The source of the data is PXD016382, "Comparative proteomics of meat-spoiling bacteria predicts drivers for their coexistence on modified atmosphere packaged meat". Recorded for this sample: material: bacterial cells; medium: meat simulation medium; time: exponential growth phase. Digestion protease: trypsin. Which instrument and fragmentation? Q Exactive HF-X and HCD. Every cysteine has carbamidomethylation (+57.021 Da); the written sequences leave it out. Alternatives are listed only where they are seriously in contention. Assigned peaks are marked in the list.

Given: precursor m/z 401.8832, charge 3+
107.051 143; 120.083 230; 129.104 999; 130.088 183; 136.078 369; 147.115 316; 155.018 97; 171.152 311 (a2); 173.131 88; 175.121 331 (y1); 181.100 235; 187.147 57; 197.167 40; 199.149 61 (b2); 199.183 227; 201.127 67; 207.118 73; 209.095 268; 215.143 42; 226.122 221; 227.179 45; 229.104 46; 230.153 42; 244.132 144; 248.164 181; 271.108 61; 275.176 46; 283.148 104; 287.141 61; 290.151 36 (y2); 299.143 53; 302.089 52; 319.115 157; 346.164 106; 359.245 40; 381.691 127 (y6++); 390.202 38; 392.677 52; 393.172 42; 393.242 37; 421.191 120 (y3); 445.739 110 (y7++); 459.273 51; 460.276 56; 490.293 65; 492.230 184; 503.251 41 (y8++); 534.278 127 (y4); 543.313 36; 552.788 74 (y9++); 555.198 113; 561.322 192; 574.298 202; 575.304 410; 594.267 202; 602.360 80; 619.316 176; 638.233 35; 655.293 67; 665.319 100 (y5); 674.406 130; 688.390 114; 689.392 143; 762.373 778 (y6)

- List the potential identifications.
  VVDKPMLMDR
Estimated confidence: almost certain

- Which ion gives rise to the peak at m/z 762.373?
  The peak at m/z 762.373 is y6: the last 6 residues (PMLMDR), charge 1+.